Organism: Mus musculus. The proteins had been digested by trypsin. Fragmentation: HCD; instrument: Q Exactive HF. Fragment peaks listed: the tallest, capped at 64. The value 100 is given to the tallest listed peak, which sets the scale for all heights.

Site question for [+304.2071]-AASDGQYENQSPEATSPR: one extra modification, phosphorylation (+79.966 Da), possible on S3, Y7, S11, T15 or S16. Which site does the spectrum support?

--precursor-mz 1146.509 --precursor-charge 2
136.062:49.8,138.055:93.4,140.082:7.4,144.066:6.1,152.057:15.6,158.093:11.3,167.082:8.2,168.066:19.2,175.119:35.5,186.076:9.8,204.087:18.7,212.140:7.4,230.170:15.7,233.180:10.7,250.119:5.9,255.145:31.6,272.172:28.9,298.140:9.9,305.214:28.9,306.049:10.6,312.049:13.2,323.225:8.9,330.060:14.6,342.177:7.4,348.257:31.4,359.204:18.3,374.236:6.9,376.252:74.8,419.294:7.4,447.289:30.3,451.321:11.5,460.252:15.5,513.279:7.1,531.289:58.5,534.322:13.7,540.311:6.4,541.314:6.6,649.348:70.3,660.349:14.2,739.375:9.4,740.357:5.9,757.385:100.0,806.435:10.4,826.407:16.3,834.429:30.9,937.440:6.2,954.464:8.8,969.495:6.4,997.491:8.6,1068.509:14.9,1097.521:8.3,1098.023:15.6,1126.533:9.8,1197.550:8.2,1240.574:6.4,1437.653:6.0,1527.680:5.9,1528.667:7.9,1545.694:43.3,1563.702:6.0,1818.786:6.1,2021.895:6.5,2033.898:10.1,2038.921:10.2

What is seen for b7 at 997.491, b8 at 1126.533 and b9 at 1240.574 fits S11 and does not fit Y7. Fits S11, not T15: y4 at 460.252, y5 at 531.289 and y7 at 757.385. Modification at S11 explains y3 at 359.204, y5 at 531.289 and y7 at 757.385; modification at S16 does not. Assigned site S11: [+304.2071]-AASDGQYENQS[+79.9663]PEATSPR.

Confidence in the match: 99%
Explained peaks: 175.119 y1; 272.172 y2; 359.204 y3; 460.252 y4; 531.289 y5; 757.385 y7; 376.252 b1; 447.289 b2; 534.322 b3; 649.348 b4; 834.429 b6; 997.491 b7; 1126.533 b8; 1240.574 b9; 158.093 y1-NH3; 255.145 y2-NH3; 342.177 y3-NH3; 513.279 y5-H2O; 739.375 y7-H2O; 740.357 y7-NH3; 826.407 y8-H3PO4; 954.464 y9-H3PO4; 1068.509 y10-H3PO4; 1197.550 y11-H3PO4; 1545.694 y14-H3PO4; 1818.786 y17-H3PO4; 1437.653 b11-H3PO4; 348.257 a1; 419.294 a2; 806.435 a6; 969.495 a7; 1097.521 p-H3PO4++; 298.140 int(PEA); 305.214 intact tag; 1098.023 p-H3PO4++ isotope